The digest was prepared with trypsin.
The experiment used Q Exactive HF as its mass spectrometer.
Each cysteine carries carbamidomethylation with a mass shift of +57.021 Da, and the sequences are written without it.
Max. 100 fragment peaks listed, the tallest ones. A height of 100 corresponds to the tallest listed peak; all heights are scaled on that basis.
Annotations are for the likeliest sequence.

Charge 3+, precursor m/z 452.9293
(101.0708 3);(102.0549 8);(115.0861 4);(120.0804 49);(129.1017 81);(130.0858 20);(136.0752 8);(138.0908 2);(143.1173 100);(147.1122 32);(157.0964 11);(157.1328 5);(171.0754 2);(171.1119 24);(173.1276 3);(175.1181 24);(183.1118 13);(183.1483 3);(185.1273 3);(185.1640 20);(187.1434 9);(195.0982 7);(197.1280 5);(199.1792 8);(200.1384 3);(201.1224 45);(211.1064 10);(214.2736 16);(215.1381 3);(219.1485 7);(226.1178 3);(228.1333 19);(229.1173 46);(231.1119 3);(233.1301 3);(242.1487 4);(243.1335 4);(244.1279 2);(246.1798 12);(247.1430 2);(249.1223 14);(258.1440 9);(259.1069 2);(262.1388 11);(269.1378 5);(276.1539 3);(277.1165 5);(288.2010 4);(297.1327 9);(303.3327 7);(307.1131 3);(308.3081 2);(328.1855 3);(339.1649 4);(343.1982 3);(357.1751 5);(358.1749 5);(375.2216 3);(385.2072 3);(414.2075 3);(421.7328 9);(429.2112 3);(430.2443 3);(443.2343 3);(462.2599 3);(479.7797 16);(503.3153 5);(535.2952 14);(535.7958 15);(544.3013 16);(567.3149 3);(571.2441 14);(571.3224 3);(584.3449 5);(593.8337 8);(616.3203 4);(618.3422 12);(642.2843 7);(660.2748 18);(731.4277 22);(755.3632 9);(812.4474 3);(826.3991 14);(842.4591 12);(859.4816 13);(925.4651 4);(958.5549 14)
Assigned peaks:
147.11  y1+
276.15  y2+
375.22  y3+
503.32  y4+
618.34  y5+
731.43  y6+
859.48  y7+
430.24  y7++
958.55  y8+
479.78  y8++
544.30  y9++
593.83  y10++
171.11  b2+
129.10  y1-H2O+
130.09  y1-NH3+
258.14  y2-H2O+
842.46  y7-NH3+
421.73  y7-NH3++
535.30  y9-H2O++
143.12  a2+
328.19  internal VEV
339.16  internal EVQ-H2O
343.20  internal DKV
357.18  internal EVQ
101.07  Imm-Q
102.05  Imm-E
535.80  y9-H2O++ isotope
Candidate: GLVEVQLDKVEK
Confidence: almost certain
PTMs: none
Elemental formula: C60H105N15O20
Precursor mass error: +0.0 ppm
Share of listed intensity explained: 47%
Bonds covered: 10 of 11
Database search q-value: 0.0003
Observed mass: 1355.766 Da
Order taken from the database: G1-L2